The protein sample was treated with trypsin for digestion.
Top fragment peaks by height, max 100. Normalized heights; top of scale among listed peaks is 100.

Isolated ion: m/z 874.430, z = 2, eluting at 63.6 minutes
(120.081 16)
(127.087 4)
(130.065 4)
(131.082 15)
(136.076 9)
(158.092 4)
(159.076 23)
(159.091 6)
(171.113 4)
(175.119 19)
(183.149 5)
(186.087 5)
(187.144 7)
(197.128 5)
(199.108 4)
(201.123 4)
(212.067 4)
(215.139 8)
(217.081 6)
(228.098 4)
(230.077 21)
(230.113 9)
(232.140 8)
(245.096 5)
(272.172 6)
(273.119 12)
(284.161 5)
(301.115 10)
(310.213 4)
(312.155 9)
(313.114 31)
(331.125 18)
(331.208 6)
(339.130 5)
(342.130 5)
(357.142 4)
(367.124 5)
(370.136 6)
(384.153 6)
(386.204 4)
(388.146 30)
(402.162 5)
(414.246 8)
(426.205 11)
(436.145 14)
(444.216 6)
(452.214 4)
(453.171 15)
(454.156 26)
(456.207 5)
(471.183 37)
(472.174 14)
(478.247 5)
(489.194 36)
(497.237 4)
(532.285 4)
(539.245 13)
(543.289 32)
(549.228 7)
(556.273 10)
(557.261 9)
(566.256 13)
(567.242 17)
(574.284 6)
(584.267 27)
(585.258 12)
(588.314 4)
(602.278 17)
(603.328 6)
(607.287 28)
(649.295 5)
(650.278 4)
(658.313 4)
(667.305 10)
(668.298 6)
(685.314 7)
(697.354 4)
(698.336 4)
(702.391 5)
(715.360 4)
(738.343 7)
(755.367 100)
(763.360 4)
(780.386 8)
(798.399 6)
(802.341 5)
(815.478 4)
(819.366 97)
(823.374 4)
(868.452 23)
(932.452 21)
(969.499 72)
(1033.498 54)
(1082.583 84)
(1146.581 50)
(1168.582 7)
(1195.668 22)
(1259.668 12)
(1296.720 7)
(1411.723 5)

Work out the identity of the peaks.
y1 175.119
y2 232.140
y3 331.208
y4 478.247
y5 607.287
y7 819.366
y8 932.452
y9 1033.498
y10 1146.581
y11 1259.668
b2 159.076
b3 273.119
b4 388.146
b5 489.194
b6 602.278
b7 715.360
y1-NH3 158.092
y4-CH4SO 414.246
y5-CH4SO 543.289
y6-CH4SO 658.313
y7-CH4SO 755.367
y7-NH3 802.341
y8-CH4SO 868.452
y9-CH4SO 969.499
y10-CH4SO 1082.583
y11-CH4SO 1195.668
y12-CH4SO 1296.720
b4-H2O 370.136
b5-H2O 471.183
b6-H2O 584.267
b7-H2O 697.354
b7-NH3 698.336
b8-H2O 798.399
a2 131.082
a6 574.284
int(AND) 301.115
int(NDT-H2O) 313.114
int(NDT) 331.125
int(PDE) 342.130
int(ANDT) 402.162

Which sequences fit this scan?
SANDTIITIPDEM(ox)VGR
Reliability: very strong, 99%
Alternative assignments: n/a

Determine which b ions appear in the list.
b2, b3, b4, b5, b6 and b7.

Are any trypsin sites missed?
None were missed.